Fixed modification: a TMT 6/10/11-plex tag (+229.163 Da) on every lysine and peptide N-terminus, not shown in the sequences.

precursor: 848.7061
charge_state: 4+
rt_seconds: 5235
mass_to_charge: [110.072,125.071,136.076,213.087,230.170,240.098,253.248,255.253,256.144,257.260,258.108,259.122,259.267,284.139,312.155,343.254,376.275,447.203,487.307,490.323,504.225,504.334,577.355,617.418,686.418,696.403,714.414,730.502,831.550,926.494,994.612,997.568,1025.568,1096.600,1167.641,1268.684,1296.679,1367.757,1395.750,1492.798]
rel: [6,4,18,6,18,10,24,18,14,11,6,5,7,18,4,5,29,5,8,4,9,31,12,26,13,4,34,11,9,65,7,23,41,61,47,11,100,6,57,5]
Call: IFSHPDVAAEVPWYGIEQEYTLLQK
Match confidence: very high, 99%
Could also be: n/a
Modified residues: only the fixed ones
Molecular formula: C154[13C]8H241N33[15N]2O44
Precursor error: +1.4 ppm
Intensity explained: 91%
Cleavages seen: 17 of 24
Order not shown by the fragments: P5-D6, W13-E19
Peak identities: {"376.275": "y1", "504.334": "y2", "617.418": "y3", "730.502": "y4", "831.550": "y5", "994.612": "y6", "343.254": "b1", "490.323": "b2", "577.355": "b3", "714.414": "b4", "926.494": "b6", "1025.568": "b7", "1096.600": "b8", "1167.641": "b9", "1296.679": "b10", "1395.750": "b11", "1492.798": "b12", "487.307": "y2-NH3", "696.403": "b4-H2O", "686.418": "a4", "997.568": "a7", "1268.684": "a10", "1367.757": "a11", "213.087": "internal PD", "240.098": "internal EQ-H2O", "256.144": "internal PW-CO", "258.108": "internal EQ", "284.139": "internal PW", "312.155": "internal PDV", "447.203": "internal PWY", "504.225": "internal PWYG", "110.072": "immonium H", "136.076": "immonium Y", "230.170": "tag ion"}

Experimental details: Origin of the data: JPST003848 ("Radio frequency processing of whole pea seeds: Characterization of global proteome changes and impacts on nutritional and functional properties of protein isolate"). The biological material was derived from Lathyrus oleraceus subsp. oleraceus. Sample details: material: seed protein isolate. The proteins underwent trypsin digestion. The data come from Q Exactive.